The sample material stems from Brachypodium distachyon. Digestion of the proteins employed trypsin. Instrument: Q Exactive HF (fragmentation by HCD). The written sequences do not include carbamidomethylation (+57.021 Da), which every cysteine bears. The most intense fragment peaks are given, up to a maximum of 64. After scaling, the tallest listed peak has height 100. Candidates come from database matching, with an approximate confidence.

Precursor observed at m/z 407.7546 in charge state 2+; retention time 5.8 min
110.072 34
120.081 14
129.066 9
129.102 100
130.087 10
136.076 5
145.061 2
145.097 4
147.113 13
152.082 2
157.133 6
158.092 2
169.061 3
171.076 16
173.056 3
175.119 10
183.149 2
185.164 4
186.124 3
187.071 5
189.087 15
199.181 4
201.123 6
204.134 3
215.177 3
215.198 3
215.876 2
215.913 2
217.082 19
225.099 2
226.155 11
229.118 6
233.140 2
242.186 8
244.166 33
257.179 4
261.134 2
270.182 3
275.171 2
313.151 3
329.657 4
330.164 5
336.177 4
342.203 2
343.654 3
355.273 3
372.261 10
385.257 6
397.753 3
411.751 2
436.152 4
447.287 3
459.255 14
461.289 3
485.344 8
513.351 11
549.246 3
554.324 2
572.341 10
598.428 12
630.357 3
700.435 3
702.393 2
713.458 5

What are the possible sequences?
TDLLKPK
Certainty: firm, 99%
Other possibilities: n/a

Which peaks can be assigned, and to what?
129.102 = y1-18, 130.087 = y1-17, 147.113 = y1, 189.087 = a2, 217.082 = b2, 226.155 = y2-18, 244.166 = y2, 330.164 = b3, 342.203 = DLL internal, 355.273 = LLK internal, 372.261 = y3, 485.344 = y4, 598.428 = y5, 713.458 = y6

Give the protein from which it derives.
glutamate synthase (ferredoxin) (LOC100827937, I1GRK9), residues 1284 to 1290.

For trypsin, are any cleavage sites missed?
No missed cleavages.

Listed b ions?
b2 and b3.